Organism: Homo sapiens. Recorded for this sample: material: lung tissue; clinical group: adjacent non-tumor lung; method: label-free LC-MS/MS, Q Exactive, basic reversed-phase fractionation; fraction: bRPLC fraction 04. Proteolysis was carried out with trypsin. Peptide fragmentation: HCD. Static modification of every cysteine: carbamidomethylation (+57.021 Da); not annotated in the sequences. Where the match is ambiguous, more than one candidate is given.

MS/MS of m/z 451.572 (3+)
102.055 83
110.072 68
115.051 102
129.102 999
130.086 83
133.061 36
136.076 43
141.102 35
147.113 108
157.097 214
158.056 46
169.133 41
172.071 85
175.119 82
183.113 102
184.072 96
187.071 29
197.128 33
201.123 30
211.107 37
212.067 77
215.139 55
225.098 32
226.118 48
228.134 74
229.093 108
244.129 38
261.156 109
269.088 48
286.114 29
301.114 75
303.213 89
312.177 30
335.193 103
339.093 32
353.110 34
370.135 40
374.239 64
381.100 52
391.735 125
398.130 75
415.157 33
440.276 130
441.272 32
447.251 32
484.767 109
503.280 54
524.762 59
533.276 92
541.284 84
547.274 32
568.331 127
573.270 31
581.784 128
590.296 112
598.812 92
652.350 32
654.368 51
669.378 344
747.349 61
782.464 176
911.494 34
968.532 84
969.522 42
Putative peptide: [Carbamyl]-LNNGEITQHRK
Certainty: confident
PTMs: carbamylation on the N-terminus; Chemical formula: C55H93N21O19; Calculated monoisotopic mass: 1351.6957 Da; Backbone bonds with an ion: 8 of 10; Species: Homo sapiens; Measured neutral mass: 1351.694 Da; Order taken from the database: G4-E5
Fragment ions: 129.102 = a1; 669.378 = y5; 157.097 = b1; 782.464 = y6; 440.276 = y3; 568.331 = y4; 391.735 = y6^2; 590.296 = y10-NH3^2; 484.767 = y8^2; 229.093 = internal-NN; 147.113 = y1; 335.193 = y5^2; 533.276 = y9-NH3^2; 598.812 = y10^2; 303.213 = y2; 172.071 = internal-NG; 968.532 = y8; 102.055 = immonium E; 130.086 = y1-NH3; 301.114 = internal-NGE; 110.072 = immonium H; 215.139 = internal-IT; 415.157 = internal-NNGE; 197.128 = internal-IT-H2O; 652.350 = y5-NH3; 447.251 = y7-H2O^2; 187.071 = internal-GE; 286.114 = internal-NNG